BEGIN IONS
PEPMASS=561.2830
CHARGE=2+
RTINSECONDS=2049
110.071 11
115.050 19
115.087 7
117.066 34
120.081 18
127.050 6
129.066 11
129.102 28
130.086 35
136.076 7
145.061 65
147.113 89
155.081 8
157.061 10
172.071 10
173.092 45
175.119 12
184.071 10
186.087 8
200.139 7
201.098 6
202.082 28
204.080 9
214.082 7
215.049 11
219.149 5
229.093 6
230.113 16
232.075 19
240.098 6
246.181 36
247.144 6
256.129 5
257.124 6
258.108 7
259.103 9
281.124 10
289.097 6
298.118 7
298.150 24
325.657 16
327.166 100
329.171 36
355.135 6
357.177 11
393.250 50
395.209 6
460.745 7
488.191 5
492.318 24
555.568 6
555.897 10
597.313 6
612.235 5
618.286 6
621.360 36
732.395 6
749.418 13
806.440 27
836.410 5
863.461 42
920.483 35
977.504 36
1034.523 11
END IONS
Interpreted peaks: 147.113 y1, 145.061 b2, 393.250 y3, 863.461 y8, 246.181 y2, 621.360 y5, 977.504 y10, 130.086 y1-NH3, 920.483 y9, 117.066 a2, 129.102 y1-H2O, 202.082 b3, 806.440 y7, 492.318 y4, 115.050 internal-GG, 120.081 imm. F, 230.113 internal-QE-CO, 749.418 y6, 1034.523 y11, 357.177 internal-QEV, 172.071 internal-GGG, 184.071 b3-H2O, 259.103 b4, 186.087 internal-GQ, 460.745 y9^2, 258.108 internal-QE, 298.118 b5-H2O, 127.050 b2-H2O, 355.135 b6-H2O, 247.144 internal-VF, 395.209 y7-NH3^2, 732.395 y6-NH3, 240.098 internal-QE-H2O, 229.093 internal-GGGG, 612.235 b8-H2O, 219.149 internal-VF-CO
Possible sequences:
#1 SGGGGGQEVFVK	99%
Error: +0.1 ppm | Intensity explained: 65% | Cleavages seen: 11 of 11 | Precursor neutral mass: 1120.551 Da | Order not shown by the fragments: none

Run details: Experimental condition: organism: Brassica napus; material: rapeseed protein isolate; extract: alkaline extraction, acid precipitation, soluble at pH 7.2, ultrafiltration 3 kDa. The digestion used trypsin. Acquired on Orbitrap Exploris 480 with HCD.